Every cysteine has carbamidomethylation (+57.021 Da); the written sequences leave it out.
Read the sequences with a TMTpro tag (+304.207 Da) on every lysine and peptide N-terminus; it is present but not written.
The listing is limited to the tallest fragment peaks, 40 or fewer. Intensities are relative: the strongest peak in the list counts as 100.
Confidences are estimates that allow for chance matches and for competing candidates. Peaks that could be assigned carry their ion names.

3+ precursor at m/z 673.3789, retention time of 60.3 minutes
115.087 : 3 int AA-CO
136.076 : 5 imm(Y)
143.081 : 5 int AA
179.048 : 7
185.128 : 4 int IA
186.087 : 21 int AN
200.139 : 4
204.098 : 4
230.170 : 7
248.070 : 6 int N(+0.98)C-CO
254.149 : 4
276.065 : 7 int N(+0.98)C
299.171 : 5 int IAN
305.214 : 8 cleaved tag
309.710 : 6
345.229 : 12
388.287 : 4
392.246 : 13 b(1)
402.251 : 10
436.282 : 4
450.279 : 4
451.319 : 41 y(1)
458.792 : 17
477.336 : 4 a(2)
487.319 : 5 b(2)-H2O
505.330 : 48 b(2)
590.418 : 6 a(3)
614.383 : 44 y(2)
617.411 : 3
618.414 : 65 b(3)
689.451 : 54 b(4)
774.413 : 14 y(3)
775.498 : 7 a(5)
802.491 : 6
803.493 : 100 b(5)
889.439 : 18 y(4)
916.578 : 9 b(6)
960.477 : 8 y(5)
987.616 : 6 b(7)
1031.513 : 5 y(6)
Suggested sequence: SLIANLAAAN(+0.98)CYK
Probability: 99%
Modified residues: deamidation on N10; Chemical formula: C77[13C]14H150N18[15N]4O26S; Theoretical neutral mass: 2017.1163 Da; Explained intensity: 85%; Cleavages seen: 12 of 12; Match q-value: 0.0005; Protein: Adenosine kinase (ADK, P55263); Residues: 150-162; Organism: Homo sapiens; Residues the ladder does not order: none

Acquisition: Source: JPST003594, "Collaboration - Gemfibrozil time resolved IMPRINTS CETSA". Derived from Homo sapiens. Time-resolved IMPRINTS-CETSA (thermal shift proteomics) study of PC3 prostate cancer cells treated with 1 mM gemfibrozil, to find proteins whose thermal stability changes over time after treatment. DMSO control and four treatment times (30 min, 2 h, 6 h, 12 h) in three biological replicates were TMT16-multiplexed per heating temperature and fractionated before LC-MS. Sample details: strain: PC3; fraction: 17. Protease for the digest: trypsin. Note that the data were acquired on Q Exactive with HCD fragmentation.